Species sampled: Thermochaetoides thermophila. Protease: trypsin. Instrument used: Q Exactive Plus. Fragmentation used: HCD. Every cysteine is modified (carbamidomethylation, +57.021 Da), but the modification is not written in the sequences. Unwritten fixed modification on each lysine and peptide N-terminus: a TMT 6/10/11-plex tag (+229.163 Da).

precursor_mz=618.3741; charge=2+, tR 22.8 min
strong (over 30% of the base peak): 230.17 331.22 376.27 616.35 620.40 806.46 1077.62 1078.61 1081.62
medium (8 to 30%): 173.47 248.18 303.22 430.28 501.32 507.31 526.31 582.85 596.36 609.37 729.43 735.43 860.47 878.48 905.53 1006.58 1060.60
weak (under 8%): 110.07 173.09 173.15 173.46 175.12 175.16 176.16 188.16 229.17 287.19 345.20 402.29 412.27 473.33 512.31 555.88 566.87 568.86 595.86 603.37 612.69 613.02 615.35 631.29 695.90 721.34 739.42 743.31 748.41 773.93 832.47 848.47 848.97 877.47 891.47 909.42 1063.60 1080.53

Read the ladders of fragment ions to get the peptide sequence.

Precursor neutral mass is 1234.734 Da (m/z 618.3741, charge state 2+).

y series, C-terminal residue first, counted from water plus a proton (19.018):
y1 376.27: +357.25 = K(+229.16)
y2 507.31: +131.04 = M
y3 620.40: +113.09 = L/I
y4 735.43: +115.03 = D
y5 806.46: +71.03 = A
y6 905.53: +99.07 = V
MH+ exceeds the last y ion by 330.21, corresponding to T with the terminal +229.16

b series, read from the N-terminus, beginning at a proton (1.007):
b1 331.22: +330.21 = T with the terminal +229.16
b2 430.28: +99.06 = V
b3 501.32: +71.04 = A
b4 616.35: +115.03 = D
b5 729.43: +113.08 = L/I
b6 860.47: +131.04 = M
Last b ion to MH+ minus water: 357.26 = K(+229.16)

So the match is TVADLMK, and its mass works out to 1234.736 Da. The ladders do not distinguish L from I.

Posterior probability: 0.99
Identified fragments:
mz,ion
230.17,cleaved tag
303.22,a1
331.22,b1
376.27,y1
402.29,a2
412.27,b2-H2O
430.28,b2
473.33,a3
501.32,b3
507.31,y2
603.37,y3-NH3
609.37,precursor-H2O^2
616.35,b4
620.40,y3
729.43,b5
735.43,y4
806.46,y5
860.47,b6
905.53,y6